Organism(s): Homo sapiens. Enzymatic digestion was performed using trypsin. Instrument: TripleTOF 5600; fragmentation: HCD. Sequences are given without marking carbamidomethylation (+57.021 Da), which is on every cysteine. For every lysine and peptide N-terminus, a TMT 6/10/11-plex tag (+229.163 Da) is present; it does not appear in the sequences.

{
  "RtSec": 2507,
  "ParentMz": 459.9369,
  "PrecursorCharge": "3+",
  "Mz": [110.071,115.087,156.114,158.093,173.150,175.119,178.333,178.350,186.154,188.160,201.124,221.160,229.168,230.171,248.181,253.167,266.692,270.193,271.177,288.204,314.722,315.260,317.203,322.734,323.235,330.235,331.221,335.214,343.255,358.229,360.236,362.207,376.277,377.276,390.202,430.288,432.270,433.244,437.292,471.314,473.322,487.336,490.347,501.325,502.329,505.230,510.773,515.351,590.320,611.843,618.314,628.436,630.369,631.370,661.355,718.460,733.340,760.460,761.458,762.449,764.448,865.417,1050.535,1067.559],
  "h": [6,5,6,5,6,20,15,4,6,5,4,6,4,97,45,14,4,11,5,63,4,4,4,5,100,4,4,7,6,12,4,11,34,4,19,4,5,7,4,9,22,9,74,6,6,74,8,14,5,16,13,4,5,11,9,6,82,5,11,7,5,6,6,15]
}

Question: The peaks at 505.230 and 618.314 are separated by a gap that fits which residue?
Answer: It works out to 113.084, which fits leucine or isoleucine (L/I) (residue mass 113.084).

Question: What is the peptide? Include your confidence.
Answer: CDIDIRK
Assignment confidence: high, 99%
Competing matches: none

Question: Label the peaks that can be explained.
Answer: whole tag = 230.171; y2²⁺ = 266.692; y3-NH3²⁺ = 314.722; y3²⁺ = 323.235; a1 = 362.207; y1 = 376.277; b1 = 390.202; y5²⁺ = 437.292; b2 = 505.230; y2-NH3 = 515.351; a3 = 590.320; b3 = 618.314; y3-NH3 = 628.436; b4 = 733.340

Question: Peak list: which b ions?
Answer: b1, b2, b3 and b4.

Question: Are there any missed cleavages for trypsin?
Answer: Missed sites: 1, after R6.